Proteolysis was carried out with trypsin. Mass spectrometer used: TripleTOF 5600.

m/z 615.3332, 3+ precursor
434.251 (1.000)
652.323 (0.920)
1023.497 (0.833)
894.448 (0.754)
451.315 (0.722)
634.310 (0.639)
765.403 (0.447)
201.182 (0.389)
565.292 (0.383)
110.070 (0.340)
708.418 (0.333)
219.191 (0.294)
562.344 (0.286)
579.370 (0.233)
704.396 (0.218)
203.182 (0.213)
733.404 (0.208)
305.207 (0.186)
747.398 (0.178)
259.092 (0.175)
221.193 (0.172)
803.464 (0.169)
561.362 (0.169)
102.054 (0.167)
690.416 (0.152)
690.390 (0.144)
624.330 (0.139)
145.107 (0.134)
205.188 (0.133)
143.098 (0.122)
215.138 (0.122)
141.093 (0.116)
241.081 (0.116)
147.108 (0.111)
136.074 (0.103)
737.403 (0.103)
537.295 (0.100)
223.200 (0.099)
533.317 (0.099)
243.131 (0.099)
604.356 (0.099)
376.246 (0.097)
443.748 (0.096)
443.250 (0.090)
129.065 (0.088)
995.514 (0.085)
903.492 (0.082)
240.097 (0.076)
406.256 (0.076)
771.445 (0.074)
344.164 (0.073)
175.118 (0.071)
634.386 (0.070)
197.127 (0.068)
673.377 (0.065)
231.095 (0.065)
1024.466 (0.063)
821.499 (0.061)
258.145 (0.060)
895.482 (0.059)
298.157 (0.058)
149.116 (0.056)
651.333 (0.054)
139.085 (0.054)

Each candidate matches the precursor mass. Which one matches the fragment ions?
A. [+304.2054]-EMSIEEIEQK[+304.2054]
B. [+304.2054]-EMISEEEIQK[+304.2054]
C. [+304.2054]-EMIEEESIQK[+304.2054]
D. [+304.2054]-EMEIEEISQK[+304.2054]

[+304.2054]-EMSIEEIEQK[+304.2054], option A.

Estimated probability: 99%
Fragment annotation: imm(E) (102.054); int. IE-CO (215.138); int. EE-CO (231.095); int. EE-H2O (241.081); int. IE (243.131); int. EE (259.092); a1 (406.256); b1 (434.251); y1 (451.315); a2 (537.295); y2-H2O (561.362); y2-NH3 (562.344); b2 (565.292); y2 (579.370); a3 (624.330); b3-H2O (634.310); b3 (652.323); y3 (708.418); b4-H2O (747.398); b4 (765.403); y4 (821.499); b5 (894.448); b6 (1023.497)